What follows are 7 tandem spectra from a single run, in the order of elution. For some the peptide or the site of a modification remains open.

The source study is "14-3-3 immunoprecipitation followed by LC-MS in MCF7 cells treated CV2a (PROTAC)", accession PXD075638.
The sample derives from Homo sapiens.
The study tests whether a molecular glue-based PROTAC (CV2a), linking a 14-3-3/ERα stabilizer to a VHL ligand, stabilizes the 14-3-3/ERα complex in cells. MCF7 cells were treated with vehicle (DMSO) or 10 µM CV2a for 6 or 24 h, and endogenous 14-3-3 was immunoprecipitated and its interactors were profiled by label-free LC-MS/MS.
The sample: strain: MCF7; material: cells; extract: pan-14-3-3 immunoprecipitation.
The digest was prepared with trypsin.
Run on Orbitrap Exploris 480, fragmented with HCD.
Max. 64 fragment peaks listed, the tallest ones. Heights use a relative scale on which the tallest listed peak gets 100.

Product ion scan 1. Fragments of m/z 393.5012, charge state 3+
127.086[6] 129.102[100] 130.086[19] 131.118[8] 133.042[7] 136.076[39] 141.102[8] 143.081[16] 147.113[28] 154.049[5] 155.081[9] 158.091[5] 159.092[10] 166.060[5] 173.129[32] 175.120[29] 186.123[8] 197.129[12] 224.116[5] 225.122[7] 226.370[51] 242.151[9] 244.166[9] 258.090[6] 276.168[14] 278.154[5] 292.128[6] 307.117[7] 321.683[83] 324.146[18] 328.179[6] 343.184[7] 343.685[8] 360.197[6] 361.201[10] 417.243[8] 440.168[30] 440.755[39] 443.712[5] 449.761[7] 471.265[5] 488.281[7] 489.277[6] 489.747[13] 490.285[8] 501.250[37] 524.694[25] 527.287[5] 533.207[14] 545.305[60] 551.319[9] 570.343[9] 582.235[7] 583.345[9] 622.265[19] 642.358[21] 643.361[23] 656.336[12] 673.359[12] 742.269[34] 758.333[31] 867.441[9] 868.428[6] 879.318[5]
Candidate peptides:
- IWHC[Carbamidomethyl]GSC[Carbamidomethyl]MK [confident, 99%]
Elemental formula: C49H75N15O13S3
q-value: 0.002
From protein: Large ribosomal subunit protein eL43 (RPL37A, P61513)
Explained peaks:
y1-18	129.102
y1-17	130.086
C(cam) immonium	133.042
y1	147.113
W immonium	159.092
y2	278.154
y7^2	440.168
y8-17^2	524.694
y8^2	533.207
y5	582.235
y6	742.269

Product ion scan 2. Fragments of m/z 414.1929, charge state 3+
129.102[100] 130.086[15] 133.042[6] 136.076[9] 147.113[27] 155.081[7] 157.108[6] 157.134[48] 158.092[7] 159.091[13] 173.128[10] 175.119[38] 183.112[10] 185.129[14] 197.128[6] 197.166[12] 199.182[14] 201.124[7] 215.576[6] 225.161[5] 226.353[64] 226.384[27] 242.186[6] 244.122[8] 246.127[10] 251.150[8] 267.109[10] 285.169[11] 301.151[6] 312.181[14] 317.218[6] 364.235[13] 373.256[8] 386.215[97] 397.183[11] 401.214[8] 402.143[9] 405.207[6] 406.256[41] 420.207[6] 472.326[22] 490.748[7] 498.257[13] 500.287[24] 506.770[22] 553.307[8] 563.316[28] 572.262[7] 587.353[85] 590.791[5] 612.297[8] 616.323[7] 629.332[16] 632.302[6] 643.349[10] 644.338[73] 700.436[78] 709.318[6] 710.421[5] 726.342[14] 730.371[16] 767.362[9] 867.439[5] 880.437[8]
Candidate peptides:
- PGSC[Carbamidomethyl]INNWHR [probable, 90%]
Elemental formula: C52H77N19O15S
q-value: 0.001
From protein: Semaphorin-4C (SEMA4C, Q9C0C4)
Explained peaks:
C(cam) immonium	133.042
b2	155.081
y1-18	157.108
y1-17	158.092
W immonium	159.091
y1	175.119
y2	312.181
b4	402.143
y3	498.257
y9^2	572.262
y4	612.297
y5-17	709.318
y5	726.342

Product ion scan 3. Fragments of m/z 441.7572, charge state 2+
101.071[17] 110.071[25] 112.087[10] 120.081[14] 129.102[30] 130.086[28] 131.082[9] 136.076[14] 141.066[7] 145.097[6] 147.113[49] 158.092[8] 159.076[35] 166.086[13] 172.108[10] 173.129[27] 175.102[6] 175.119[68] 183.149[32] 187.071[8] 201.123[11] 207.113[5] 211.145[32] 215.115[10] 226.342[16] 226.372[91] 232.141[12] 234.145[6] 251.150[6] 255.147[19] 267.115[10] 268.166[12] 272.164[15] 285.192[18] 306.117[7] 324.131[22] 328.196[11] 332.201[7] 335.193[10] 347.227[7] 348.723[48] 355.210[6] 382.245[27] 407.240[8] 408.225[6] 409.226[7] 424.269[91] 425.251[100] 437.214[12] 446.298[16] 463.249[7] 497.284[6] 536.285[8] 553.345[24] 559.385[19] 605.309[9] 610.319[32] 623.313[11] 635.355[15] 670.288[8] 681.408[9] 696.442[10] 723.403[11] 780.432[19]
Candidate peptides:
- GEHLVSIK [confident, 99%]
Elemental formula: C39H67N11O12
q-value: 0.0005
From protein: Filamin-B (FLNB, O75369)
Explained peaks:
H immonium	110.071
y1-18	129.102
y1-17	130.086
y1	147.113
a2	159.076
b2	187.071
b3-18	306.117
b3	324.131
y3	347.227
y6^2	348.723
b4	437.214
y4	446.298
b5	536.285
y5	559.385
b6-18	605.309
b6	623.313
y6	696.442

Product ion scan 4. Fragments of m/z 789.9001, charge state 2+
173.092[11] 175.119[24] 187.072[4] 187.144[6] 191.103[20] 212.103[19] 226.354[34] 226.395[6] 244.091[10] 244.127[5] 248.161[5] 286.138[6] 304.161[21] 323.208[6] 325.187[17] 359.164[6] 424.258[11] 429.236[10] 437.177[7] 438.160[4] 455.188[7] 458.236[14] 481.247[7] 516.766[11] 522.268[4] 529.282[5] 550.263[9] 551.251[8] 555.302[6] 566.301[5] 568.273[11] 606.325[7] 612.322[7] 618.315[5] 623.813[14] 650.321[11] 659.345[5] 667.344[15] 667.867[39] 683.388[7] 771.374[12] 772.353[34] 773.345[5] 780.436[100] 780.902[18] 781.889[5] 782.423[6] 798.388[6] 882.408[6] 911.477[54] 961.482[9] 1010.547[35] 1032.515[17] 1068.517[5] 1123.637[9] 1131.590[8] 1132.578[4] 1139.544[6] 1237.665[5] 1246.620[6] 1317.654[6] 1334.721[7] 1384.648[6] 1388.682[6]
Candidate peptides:
- ENPNLVMPPKPADR with an M+1 precursor [probable, 90%]
Elemental formula: C68H112N20O21S
From protein: Protein flightless-1 homolog (FLII, Q13045)
Explained peaks:
y1	175.119
AD internal	187.072
NP internal	212.103
b2	244.091
PPK internal	323.208
PNL internal	325.187
PNLV internal	424.258
b4-18	437.177
b4-17	438.160
b4	455.188
y4	458.236
b5-18	550.263
b5-17	551.251
b5	568.273
PPKPAD internal	606.325
b6-17	650.321
b6	667.344
y12^2	667.867
y6	683.388
y7	780.436
parent-17^2	780.902
b7	798.388
y8	911.477
y9	1010.547
y10	1123.637
y11	1237.665
y12	1334.721

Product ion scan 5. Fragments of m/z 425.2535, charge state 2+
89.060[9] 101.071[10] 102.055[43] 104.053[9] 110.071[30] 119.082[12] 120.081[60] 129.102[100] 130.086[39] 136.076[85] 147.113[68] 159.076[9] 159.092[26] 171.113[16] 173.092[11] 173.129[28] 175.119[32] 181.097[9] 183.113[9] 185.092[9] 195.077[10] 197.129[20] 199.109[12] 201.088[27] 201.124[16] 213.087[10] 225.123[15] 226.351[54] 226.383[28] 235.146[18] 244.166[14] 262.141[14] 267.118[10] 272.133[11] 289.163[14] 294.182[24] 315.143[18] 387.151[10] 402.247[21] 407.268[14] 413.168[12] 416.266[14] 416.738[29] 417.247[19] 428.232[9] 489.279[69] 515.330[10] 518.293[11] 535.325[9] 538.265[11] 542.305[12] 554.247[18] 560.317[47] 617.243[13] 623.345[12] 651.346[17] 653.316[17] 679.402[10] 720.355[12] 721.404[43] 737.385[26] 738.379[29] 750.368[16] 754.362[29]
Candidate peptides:
- KAGWLFK [probable, 95%]
Elemental formula: C43H64N10O8
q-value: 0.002
From protein: Pleckstrin homology domain-containing family A member 6 (PLEKHA6, Q9Y2H5)
Explained peaks:
F immonium	120.081
y1-18	129.102
y1-17	130.086
y1	147.113
W immonium	159.092
b2-17	183.113
y2	294.182
AGW internal	315.143
y3	407.268
parent-17^2	416.738
AGWL internal	428.232
y6	721.404

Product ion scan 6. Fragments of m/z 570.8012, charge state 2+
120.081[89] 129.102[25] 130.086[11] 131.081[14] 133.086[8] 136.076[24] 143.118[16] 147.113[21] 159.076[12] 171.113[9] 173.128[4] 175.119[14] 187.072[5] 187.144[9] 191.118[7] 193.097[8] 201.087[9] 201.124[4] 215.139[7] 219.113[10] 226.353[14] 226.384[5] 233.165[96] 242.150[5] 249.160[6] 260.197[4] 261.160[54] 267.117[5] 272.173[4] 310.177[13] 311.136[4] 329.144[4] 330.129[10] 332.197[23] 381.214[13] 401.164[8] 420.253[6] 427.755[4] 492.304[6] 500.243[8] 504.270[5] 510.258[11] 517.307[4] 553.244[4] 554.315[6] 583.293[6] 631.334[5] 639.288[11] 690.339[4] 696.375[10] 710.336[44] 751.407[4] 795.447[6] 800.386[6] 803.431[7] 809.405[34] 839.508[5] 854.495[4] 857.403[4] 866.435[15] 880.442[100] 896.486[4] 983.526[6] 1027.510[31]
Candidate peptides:
- IFAVAEEAYK [confident, 99%]
Elemental formula: C54H81N11O16
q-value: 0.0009
Explained peaks:
F immonium	120.081
y1-18	129.102
y1-17	130.086
Y immonium	136.076
AV-28 internal	143.118
y1	147.113
AV internal	171.113
FA-28 internal	191.118
AE internal	201.087
FA internal	219.113
a2	233.165
AVA internal	242.150
b2	261.160
y2	310.177
AEE internal	330.129
b3	332.197
y3	381.214
AEEA internal	401.164
y4	510.258
y6	710.336
y7	809.405
y8	880.442
y9	1027.510

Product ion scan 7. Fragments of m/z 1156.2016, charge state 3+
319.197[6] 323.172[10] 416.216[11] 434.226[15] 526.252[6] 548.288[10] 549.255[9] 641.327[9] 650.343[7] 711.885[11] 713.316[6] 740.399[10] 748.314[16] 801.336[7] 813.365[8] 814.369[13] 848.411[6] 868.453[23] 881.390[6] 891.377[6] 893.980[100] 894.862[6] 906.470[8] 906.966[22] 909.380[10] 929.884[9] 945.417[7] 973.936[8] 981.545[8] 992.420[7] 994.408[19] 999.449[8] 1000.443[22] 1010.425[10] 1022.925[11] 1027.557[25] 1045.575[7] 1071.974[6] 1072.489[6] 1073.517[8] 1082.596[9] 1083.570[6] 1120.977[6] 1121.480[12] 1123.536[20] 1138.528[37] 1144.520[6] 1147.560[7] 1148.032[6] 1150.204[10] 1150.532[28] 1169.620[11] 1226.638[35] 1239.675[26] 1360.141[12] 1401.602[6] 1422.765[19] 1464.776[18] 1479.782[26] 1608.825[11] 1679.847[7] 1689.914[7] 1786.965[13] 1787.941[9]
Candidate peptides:
- SHS[Phospho]LSRPGPTEGDAEGEAEGPVGSTLGSYATLTR [possible, 40%]
- S[Phospho]HSLSRPGPTEGDAEGEAEGPVGSTLGSYATLTR [unlikely, 25%]
- SHSLS[Phospho]RPGPTEGDAEGEAEGPVGSTLGSYATLTR [unlikely, 20%]
Localization is not certain.
From protein: Caskin-2 (CASKIN2, Q8WXE0)
Explained peaks (top candidate):
b6-98	650.343
y14^2	711.885
y15^2	740.399
b6	748.314
b15^2	801.336
y8	868.453
b18^2	929.884
b19-98^2	945.417
b20-98^2	973.936
y9	981.545
b19^2	994.408
b9	999.449
b20^2	1022.925
b22-98^2	1071.974
y10	1082.596
b22^2	1120.977
b22^2 isotope	1121.480
parent-98^3	1123.536
parent-18^3	1150.204
parent-17^3	1150.532
y11	1169.620
y12	1226.638
y28^2	1360.141
b13	1401.602
y14	1422.765
y15	1479.782
y16	1608.825
y17	1679.847